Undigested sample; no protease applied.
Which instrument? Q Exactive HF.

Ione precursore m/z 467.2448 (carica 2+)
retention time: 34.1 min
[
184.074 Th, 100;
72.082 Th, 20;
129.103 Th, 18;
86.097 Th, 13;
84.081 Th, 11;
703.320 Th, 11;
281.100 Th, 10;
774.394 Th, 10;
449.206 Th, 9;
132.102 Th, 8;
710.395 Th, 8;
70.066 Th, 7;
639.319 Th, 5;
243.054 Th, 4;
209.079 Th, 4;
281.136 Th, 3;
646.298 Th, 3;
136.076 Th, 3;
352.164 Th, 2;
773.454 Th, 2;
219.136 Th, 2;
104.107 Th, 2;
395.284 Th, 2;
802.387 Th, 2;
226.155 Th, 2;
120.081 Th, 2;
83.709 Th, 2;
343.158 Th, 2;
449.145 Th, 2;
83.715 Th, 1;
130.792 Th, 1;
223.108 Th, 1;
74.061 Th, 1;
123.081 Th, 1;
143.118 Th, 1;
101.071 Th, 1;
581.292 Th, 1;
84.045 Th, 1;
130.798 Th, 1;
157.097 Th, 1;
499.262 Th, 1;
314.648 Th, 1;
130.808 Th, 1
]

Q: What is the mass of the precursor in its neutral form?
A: 932.475 Da, the result of (m/z minus 1.00728) times 2.

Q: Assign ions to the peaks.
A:
y1+ +L	132.102
b5+	499.262
b6+ +M(+15.99)	646.298
b7+ +G	703.320
b7++	352.164
b8+ +V	802.387
b6-H2O++	314.648
b7-CH4SO+	639.319
b7-H2O++	343.158
a2+	157.097
a8+	774.394
imm(P)	70.066
imm(V)	72.082
imm(L/I)	86.097

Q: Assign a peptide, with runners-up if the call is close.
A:
1) SPRASM(+15.99)GVL 0.99